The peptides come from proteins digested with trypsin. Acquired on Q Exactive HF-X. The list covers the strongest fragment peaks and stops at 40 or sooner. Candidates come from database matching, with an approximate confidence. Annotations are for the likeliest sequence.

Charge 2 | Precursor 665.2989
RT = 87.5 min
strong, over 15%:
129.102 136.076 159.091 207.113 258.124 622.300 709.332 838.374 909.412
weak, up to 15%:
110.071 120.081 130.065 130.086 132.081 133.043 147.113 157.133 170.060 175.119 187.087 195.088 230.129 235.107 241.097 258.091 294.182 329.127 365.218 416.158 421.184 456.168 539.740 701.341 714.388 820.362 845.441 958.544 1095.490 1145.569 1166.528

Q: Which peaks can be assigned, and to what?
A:
y1 +K 147.113
y2 +F 294.182
y3 +A 365.218
y5 +PC(cam) 622.300
y6 +S 709.332
y7 +E 838.374
y8 +A 909.412
y9 +W 1095.490
y10 +A 1166.528
b2 +YA 235.107
b3 +W 421.184
y1-H2O 129.102
y1-NH3 130.086
y7-H2O 820.362
y9-NH3++ 539.740
a2 207.113
int. AW-CO 230.129
int. PC(cam) 258.091
int. AW 258.124
int. PC(cam)A 329.127
int. SPC(cam)A 416.158
imm(F) 120.081
imm(C(cam)) 133.043
imm(Y) 136.076
imm(W) 159.091

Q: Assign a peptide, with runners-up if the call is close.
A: YAWAESPC(cam)AFK
ID confidence: confident

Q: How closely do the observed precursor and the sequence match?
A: The error is -2.0 ppm relative to the theoretical m/z of 665.3003.

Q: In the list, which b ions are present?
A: b2 and b3.

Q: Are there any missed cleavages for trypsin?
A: There are none.

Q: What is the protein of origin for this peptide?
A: Uncharacterized protein (DPMN_013027, A0A9D4N3J3, Dreissena polymorpha), residues 39 to 49.